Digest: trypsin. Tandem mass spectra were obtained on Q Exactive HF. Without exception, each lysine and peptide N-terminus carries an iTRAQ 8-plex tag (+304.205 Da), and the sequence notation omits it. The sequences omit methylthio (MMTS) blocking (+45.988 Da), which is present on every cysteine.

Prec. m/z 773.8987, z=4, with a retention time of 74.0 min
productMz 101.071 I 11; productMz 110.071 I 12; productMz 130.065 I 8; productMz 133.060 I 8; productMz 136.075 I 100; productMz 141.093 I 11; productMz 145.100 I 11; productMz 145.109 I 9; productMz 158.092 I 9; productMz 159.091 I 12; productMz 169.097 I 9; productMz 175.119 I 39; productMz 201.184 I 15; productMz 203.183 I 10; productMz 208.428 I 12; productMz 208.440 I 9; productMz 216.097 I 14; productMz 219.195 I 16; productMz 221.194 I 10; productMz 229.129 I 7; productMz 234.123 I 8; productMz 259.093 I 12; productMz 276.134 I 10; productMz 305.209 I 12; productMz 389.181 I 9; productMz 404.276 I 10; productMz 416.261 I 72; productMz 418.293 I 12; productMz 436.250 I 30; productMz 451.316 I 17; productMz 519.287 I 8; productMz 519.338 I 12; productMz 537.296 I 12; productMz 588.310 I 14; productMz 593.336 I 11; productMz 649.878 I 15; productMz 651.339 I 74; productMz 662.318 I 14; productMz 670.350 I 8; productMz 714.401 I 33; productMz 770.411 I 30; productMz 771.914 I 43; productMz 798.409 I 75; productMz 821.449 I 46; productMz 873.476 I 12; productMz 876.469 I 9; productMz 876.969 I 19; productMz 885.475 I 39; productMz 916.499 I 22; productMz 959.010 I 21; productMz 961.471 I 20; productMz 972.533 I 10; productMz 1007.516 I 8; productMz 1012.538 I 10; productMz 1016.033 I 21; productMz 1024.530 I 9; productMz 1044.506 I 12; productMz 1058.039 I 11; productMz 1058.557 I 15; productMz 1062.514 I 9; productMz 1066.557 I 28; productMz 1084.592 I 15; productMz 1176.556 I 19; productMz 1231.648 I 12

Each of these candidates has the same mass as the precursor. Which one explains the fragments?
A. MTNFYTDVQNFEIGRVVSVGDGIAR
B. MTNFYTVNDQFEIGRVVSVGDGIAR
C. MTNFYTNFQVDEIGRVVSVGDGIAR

Option C. Matched b and y ion counts: 16 for A, 16 for B and 21 for C.

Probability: 0.99
Explained peaks: 136.075: Imm-Y, 798.409: b4, 651.339: b3, 416.261: y4, 821.449: y16²⁺, 771.914: y15²⁺, 175.119: y1, 885.475: y17²⁺, 714.401: y14²⁺, 436.250: b1, 770.411: a4, 1066.557: y20²⁺, 959.010: y18²⁺, 1016.033: y19²⁺, 961.471: b5, 876.969: y17-NH3²⁺, 1176.556: b7, 649.878: y13²⁺, 588.310: y6, 216.097: internal-TN, 537.296: b2, 873.476: y9, 1044.506: b6-H2O, 305.209: intact tag, 1058.039: y20-NH3²⁺, 593.336: y12²⁺, 101.071: Imm-Q, 972.533: y10, 276.134: internal-FQ, 876.469: y17-H2O²⁺, 1062.514: b6, 158.092: y1-NH3, 519.287: b2-H2O, 1007.516: y19-NH3²⁺, 670.350: y7-NH3, 229.129: y2-NH3